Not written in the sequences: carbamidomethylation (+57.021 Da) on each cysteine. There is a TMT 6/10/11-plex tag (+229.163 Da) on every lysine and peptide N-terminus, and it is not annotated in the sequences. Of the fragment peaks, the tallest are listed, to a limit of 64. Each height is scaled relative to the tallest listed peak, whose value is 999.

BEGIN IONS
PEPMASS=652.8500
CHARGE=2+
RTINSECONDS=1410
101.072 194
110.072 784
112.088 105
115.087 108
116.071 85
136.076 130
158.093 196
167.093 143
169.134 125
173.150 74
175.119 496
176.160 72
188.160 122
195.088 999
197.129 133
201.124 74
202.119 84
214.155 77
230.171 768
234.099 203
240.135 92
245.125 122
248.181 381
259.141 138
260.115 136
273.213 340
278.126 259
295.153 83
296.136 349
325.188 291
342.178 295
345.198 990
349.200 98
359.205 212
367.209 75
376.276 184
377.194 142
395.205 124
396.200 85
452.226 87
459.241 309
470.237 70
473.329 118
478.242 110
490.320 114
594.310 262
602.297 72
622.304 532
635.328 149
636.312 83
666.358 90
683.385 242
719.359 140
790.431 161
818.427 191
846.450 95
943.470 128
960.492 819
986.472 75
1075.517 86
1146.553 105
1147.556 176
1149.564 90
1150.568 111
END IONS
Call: N(deam)NYPVQPSR (good, 90%)
Chemical formula: C54[13C]4H90N15[15N]O18 | Mass error: +10.0 ppm | Protein: Microtubule-associated protein (Map4, A0A0G2JFH2) | Position in protein: 553-561 | Protein's organism: Mus musculus
What each peak is: [(101.072, "Q immonium"), (112.088, "R-17 immonium"), (136.076, "Y immonium"), (158.093, "y1-17"), (175.119, "y1"), (230.171, "intact tag"), (245.125, "y2-17"), (325.188, "internal PVQ"), (342.178, "y3-17"), (345.198, "b1"), (359.205, "y3"), (459.241, "b2"), (470.237, "y4-17"), (594.310, "a3"), (622.304, "b3"), (666.358, "y6-17"), (683.385, "y6"), (719.359, "b4"), (790.431, "a5"), (818.427, "b5"), (846.450, "y7"), (943.470, "y8-17"), (960.492, "y8")]

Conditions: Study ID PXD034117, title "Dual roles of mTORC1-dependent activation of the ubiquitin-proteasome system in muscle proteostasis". Species sampled: Mus musculus. Sample details: material: skeletal muscle. Cleaved with trypsin. The mass spectrometer was Q Exactive HF.